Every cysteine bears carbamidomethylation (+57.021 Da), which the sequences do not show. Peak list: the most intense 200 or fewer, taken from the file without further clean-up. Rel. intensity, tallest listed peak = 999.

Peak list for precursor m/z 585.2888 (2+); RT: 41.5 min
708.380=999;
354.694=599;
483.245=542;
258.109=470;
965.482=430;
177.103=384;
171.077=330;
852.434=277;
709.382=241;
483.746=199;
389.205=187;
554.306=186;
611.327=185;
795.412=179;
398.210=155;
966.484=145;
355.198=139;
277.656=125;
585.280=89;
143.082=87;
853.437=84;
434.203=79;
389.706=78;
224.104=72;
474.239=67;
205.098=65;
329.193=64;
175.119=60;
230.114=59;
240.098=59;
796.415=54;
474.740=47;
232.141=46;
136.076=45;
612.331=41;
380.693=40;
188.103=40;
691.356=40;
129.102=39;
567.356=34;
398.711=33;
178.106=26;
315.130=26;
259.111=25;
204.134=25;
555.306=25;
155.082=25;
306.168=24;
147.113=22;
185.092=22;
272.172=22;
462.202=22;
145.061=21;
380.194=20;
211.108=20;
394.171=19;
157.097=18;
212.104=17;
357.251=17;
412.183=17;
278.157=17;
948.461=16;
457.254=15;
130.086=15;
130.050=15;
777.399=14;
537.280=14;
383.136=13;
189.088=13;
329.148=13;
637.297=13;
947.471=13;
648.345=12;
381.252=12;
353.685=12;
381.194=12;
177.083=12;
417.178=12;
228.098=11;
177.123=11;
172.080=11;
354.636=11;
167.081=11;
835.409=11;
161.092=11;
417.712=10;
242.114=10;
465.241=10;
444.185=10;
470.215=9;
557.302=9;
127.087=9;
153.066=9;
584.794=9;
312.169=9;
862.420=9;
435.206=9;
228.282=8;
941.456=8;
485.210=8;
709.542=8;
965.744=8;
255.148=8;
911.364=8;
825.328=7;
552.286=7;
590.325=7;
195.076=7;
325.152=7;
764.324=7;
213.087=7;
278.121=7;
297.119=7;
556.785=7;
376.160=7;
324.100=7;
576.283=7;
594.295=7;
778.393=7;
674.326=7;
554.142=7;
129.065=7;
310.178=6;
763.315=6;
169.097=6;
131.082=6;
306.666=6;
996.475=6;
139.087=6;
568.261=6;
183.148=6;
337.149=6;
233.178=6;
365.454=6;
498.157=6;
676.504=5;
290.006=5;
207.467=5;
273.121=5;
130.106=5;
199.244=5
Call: GFP[Oxidation]GSPGPQGPR (high)
Modified residues: oxidation on P3
Formula: C51H76N16O16
Theoretical neutral mass: 1168.5625 Da
Mass error: +0.4 ppm
Matched intensity: 86%
Cleavages seen: 11 of 11
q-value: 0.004
From protein: Collagen IV NC1 domain-containing protein (692625, A0A8R2M9X2)
Taxon: Bombyx mori
Peak labels:
| m/z | ion |
|---|---|
| 127.09 | int. PG-28 |
| 143.08 | int. P[Oxidation]G-28 |
| 145.06 | int. GS |
| 155.08 | int. PG |
| 157.10 | int. SP-28 |
| 167.08 | int. SP-18 |
| 171.08 | int. P[Oxidation]G |
| 172.08 | int. P[Oxidation]G M+1 |
| 175.12 | y1 |
| 177.10 | a2 |
| 178.11 | a2 M+1 |
| 185.09 | int. SP |
| 205.10 | b2 |
| 224.10 | int. GSP-18 |
| 240.10 | int. P[Oxidation]GS-18 |
| 242.11 | int. GSP |
| 255.15 | y2-17 |
| 258.11 | int. P[Oxidation]GS |
| 259.11 | int. P[Oxidation]GS M+1 |
| 272.17 | y2 |
| 306.17 | y6^2 |
| 306.67 | y6^2 M+1 |
| 312.17 | y3-17 |
| 329.19 | y3 |
| 354.69 | y7^2 |
| 355.20 | y7^2 M+1 |
| 380.19 | int. PGPQ |
| 389.21 | y8-18^2 |
| 389.71 | y8-18^2 M+1 |
| 398.21 | y8^2 |
| 398.71 | y8^2 M+1 |
| 412.18 | int. P[Oxidation]GSPG |
| 417.71 | y9-18^2 |
| 434.20 | a5 |
| 435.21 | a5 M+1 |
| 444.19 | b5-18 |
| 457.25 | y4 |
| 462.20 | b5 |
| 474.24 | y10-18^2 |
| 474.74 | y10-18^2 M+1 |
| 483.25 | y10^2 |
| 483.75 | y10^2 M+1 |
| 537.28 | y5-17 |
| 554.31 | y5 |
| 555.31 | y5 M+1 |
| 556.79 | y11^2 |
| 576.28 | precursor-18^2 |
| 594.30 | y6-17 |
| 611.33 | y6 |
| 612.33 | y6 M+1 |
| 691.36 | y7-17 |
| 708.38 | y7 |
| 709.38 | y7 M+1 |
| 777.40 | y8-18 |
| 795.41 | y8 |
| 796.42 | y8 M+1 |
| 835.41 | y9-17 |
| 852.43 | y9 |
| 853.44 | y9 M+1 |
| 947.47 | y10-18 |
| 948.46 | y10-17 |
| 965.48 | y10 |
| 966.48 | y10 M+1 |

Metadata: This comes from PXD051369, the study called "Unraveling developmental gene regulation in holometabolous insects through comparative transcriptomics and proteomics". Sample: Bombyx mori. Sample details: material: whole animal; time: pupa, day 3 post-pupation; stage: pupa. Protein cleavage by trypsin. Acquisition details: instrument Orbitrap Exploris 480, fragmentation HCD.